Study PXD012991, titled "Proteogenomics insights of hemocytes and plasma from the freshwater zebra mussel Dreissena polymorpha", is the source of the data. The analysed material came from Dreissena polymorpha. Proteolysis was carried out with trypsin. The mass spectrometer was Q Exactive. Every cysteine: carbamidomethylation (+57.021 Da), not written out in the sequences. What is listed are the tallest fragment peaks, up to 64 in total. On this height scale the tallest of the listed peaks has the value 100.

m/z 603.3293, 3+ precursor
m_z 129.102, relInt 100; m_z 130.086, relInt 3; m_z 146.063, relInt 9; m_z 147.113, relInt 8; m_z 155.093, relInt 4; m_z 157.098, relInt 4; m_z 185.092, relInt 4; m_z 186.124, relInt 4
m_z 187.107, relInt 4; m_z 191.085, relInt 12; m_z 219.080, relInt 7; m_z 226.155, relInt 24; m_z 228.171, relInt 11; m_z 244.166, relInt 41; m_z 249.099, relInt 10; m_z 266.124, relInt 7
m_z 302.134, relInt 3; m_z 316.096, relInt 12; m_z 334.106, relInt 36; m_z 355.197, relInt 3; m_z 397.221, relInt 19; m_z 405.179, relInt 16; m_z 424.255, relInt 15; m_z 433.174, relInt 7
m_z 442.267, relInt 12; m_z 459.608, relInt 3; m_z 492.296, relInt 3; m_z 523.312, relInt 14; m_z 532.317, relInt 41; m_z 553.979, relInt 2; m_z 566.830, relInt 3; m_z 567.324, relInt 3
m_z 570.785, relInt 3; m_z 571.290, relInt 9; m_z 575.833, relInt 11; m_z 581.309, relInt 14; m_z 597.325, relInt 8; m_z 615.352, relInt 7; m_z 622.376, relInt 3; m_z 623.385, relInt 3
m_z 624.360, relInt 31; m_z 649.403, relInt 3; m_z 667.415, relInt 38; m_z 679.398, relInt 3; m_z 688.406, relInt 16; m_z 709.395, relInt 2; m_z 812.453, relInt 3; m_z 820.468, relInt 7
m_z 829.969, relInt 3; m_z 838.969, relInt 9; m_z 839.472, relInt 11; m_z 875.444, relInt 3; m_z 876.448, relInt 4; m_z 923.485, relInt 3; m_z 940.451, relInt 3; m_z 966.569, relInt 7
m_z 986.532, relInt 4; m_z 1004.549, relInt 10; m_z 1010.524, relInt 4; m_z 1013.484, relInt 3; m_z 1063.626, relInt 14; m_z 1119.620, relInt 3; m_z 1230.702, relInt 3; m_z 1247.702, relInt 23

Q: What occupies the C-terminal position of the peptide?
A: Lysine [K].

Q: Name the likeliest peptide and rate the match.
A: MSDVKPSPGGGKPKPTPK
Estimated probability: 0.99

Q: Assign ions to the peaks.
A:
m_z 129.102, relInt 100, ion y1-H2O; m_z 130.086, relInt 3, ion y1-NH3; m_z 146.063, relInt 9, ion ?; m_z 147.113, relInt 8, ion y1; m_z 155.093, relInt 4, ion ?; m_z 157.098, relInt 4, ion int PS-CO; m_z 185.092, relInt 4, ion int PS; m_z 186.124, relInt 4, ion int GK
m_z 187.107, relInt 4, ion ?; m_z 191.085, relInt 12, ion a2; m_z 219.080, relInt 7, ion b2; m_z 226.155, relInt 24, ion y2-H2O; m_z 228.171, relInt 11, ion int VK; m_z 244.166, relInt 41, ion y2; m_z 249.099, relInt 10, ion ?; m_z 266.124, relInt 7, ion ?
m_z 302.134, relInt 3, ion int SDV; m_z 316.096, relInt 12, ion b3-H2O; m_z 334.106, relInt 36, ion b3; m_z 355.197, relInt 3, ion ?; m_z 397.221, relInt 19, ion int PGGGK; m_z 405.179, relInt 16, ion a4; m_z 424.255, relInt 15, ion y4-H2O; m_z 433.174, relInt 7, ion b4
m_z 442.267, relInt 12, ion y4; m_z 459.608, relInt 3, ion ?; m_z 492.296, relInt 3, ion y15(3+); m_z 523.312, relInt 14, ion y11-H2O(2+); m_z 532.317, relInt 41, ion y11(2+); m_z 553.979, relInt 2, ion ?; m_z 566.830, relInt 3, ion y12-H2O(2+); m_z 567.324, relInt 3, ion y12-NH3(2+)
m_z 570.785, relInt 3, ion ?; m_z 571.290, relInt 9, ion b12(2+); m_z 575.833, relInt 11, ion y12(2+); m_z 581.309, relInt 14, ion ?; m_z 597.325, relInt 8, ion p-H2O(3+); m_z 615.352, relInt 7, ion y13-H2O(2+); m_z 622.376, relInt 3, ion ?; m_z 623.385, relInt 3, ion ?
m_z 624.360, relInt 31, ion y13(2+); m_z 649.403, relInt 3, ion y6-H2O; m_z 667.415, relInt 38, ion y6; m_z 679.398, relInt 3, ion y14-H2O(2+); m_z 688.406, relInt 16, ion y14(2+); m_z 709.395, relInt 2, ion ?; m_z 812.453, relInt 3, ion ?; m_z 820.468, relInt 7, ion ?
m_z 829.969, relInt 3, ion y17-H2O(2+); m_z 838.969, relInt 9, ion y17(2+); m_z 839.472, relInt 11, ion y17(2+) iso1; m_z 875.444, relInt 3, ion ?; m_z 876.448, relInt 4, ion ?; m_z 923.485, relInt 3, ion ?; m_z 940.451, relInt 3, ion ?; m_z 966.569, relInt 7, ion y10
m_z 986.532, relInt 4, ion ?; m_z 1004.549, relInt 10, ion ?; m_z 1010.524, relInt 4, ion ?; m_z 1013.484, relInt 3, ion ?; m_z 1063.626, relInt 14, ion y11; m_z 1119.620, relInt 3, ion ?; m_z 1230.702, relInt 3, ion ?; m_z 1247.702, relInt 23, ion y13